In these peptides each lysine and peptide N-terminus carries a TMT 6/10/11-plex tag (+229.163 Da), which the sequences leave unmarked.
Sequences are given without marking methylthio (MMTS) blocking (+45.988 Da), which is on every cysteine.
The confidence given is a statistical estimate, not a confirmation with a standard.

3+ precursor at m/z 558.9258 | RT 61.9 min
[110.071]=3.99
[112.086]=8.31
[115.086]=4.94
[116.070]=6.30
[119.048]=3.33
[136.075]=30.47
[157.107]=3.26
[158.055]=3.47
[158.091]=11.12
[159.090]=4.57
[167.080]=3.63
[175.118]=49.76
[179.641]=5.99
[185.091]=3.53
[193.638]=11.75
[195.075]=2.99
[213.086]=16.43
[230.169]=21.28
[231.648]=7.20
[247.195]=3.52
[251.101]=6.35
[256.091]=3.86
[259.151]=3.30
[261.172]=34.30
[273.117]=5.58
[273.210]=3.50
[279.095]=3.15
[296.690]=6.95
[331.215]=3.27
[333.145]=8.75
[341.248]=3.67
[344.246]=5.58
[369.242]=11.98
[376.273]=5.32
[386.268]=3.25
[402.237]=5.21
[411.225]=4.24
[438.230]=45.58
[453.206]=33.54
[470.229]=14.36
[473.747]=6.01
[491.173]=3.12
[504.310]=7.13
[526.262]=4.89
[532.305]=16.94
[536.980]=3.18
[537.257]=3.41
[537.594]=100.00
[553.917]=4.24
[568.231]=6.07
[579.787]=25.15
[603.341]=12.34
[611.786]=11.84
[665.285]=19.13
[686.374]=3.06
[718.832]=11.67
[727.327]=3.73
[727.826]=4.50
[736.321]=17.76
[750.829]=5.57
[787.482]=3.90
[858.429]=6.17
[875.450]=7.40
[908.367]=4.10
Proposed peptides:
1. RYAM(+15.99)GDAPDYDR | secure, 99%
Monoisotopic mass: 1673.7671 Da | Bond coverage: 7 of 11
Ion assignments:
[110.071]=3.99 none
[112.086]=8.31 R-NH3 immonium
[115.086]=4.94 none
[116.070]=6.30 none
[119.048]=3.33 none
[136.075]=30.47 Y immonium
[157.107]=3.26 y1-H2O
[158.055]=3.47 none
[158.091]=11.12 y1-NH3
[159.090]=4.57 none
[167.080]=3.63 none
[175.118]=49.76 y1
[179.641]=5.99 none
[185.091]=3.53 none
[193.638]=11.75 b1 2+
[195.075]=2.99 none
[213.086]=16.43 none
[230.169]=21.28 whole tag
[231.648]=7.20 none
[247.195]=3.52 none
[251.101]=6.35 none
[256.091]=3.86 none
[259.151]=3.30 none
[261.172]=34.30 none
[273.117]=5.58 y2-NH3
[273.210]=3.50 none
[279.095]=3.15 none
[296.690]=6.95 none
[331.215]=3.27 none
[333.145]=8.75 y5 2+
[341.248]=3.67 none
[344.246]=5.58 none
[369.242]=11.98 none
[376.273]=5.32 none
[386.268]=3.25 b1
[402.237]=5.21 none
[411.225]=4.24 none
[438.230]=45.58 none
[453.206]=33.54 y3
[470.229]=14.36 b6 2+
[473.747]=6.01 none
[491.173]=3.12 internal PDYD
[504.310]=7.13 none
[526.262]=4.89 none
[532.305]=16.94 b2-NH3
[536.980]=3.18 none
[537.257]=3.41 none
[537.594]=100.00 parent-CH4SO 3+
[553.917]=4.24 none
[568.231]=6.07 y4
[579.787]=25.15 none
[603.341]=12.34 b3-NH3
[611.786]=11.84 b9 2+
[665.285]=19.13 y5
[686.374]=3.06 none
[718.832]=11.67 none
[727.327]=3.73 none
[727.826]=4.50 none
[736.321]=17.76 y6
[750.829]=5.57 b11 2+
[787.482]=3.90 none
[858.429]=6.17 none
[875.450]=7.40 b6-CH4SO
[908.367]=4.10 y8

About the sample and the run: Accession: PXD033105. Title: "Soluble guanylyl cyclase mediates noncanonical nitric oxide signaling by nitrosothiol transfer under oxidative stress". Species in the dataset: Mus musculus and Rattus norvegicus. The digest was prepared with trypsin. MS instrument: Q Exactive HF.